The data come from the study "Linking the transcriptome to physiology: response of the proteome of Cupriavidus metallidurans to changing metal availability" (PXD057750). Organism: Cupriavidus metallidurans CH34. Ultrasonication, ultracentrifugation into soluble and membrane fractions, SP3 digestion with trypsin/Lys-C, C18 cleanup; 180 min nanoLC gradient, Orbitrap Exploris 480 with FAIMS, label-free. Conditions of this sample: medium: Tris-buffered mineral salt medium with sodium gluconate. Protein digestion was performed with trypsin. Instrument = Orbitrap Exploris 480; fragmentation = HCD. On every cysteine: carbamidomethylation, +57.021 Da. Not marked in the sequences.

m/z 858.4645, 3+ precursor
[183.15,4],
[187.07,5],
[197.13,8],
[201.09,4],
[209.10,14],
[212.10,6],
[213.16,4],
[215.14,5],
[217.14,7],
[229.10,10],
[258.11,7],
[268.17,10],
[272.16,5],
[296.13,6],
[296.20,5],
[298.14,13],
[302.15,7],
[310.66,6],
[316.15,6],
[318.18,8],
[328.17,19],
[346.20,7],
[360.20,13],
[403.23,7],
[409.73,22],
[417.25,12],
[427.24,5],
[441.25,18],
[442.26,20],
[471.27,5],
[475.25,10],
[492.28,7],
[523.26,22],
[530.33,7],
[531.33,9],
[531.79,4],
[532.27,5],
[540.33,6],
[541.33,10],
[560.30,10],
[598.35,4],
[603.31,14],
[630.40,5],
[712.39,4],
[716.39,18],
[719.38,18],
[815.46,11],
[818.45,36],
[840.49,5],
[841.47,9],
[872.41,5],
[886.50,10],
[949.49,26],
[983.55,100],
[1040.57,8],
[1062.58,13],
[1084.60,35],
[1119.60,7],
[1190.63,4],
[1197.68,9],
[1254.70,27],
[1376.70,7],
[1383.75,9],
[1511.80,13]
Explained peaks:
| m/z | ion |
|---|---|
| 403.23 | y3 |
| 532.27 | y4 |
| 603.31 | y5 |
| 716.39 | y6 |
| 815.46 | y7 |
| 886.50 | y8 |
| 983.55 | y9 |
| 492.28 | y9^2 |
| 1084.60 | y10 |
| 1197.68 | y11 |
| 1254.70 | y12 |
| 1383.75 | y13 |
| 1511.80 | y15 |
| 209.10 | b2 |
| 296.13 | b3 |
| 523.26 | b5 |
| 310.66 | b6^2 |
| 719.38 | b7 |
| 360.20 | b7^2 |
| 818.45 | b8 |
| 409.73 | b8^2 |
| 949.49 | b9 |
| 475.25 | b9^2 |
| 1062.58 | b10 |
| 531.79 | b10^2 |
| 1119.60 | b11 |
| 560.30 | b11^2 |
| 1190.63 | b12 |
| 1376.70 | b14 |
| 187.07 | int EG |
| 197.13 | int PV |
| 201.09 | int AE |
| 212.10 | int NP |
| 213.16 | int VL |
| 215.14 | int LT |
| 258.11 | int GAE |
| 268.17 | int PAV |
| 272.16 | int GLT |
| 296.20 | int PVV |
| 302.15 | int MIG |
| 427.24 | int PVVM |
Proposed peptide: AHSLNPVVMIGAEGLTPAVLAEIDR
Est. probability: 0.99
Close rivals: nothing close
Modified residues: none
Monoisotopic mass: 2572.3683 Da
Backbone bonds with an ion: 20 of 24
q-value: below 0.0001
Protein's organism: Cupriavidus metallidurans
Observed mass: 2572.372 Da
Order not fixed by the main ion series: A1-H2, L4-N5, I23-R25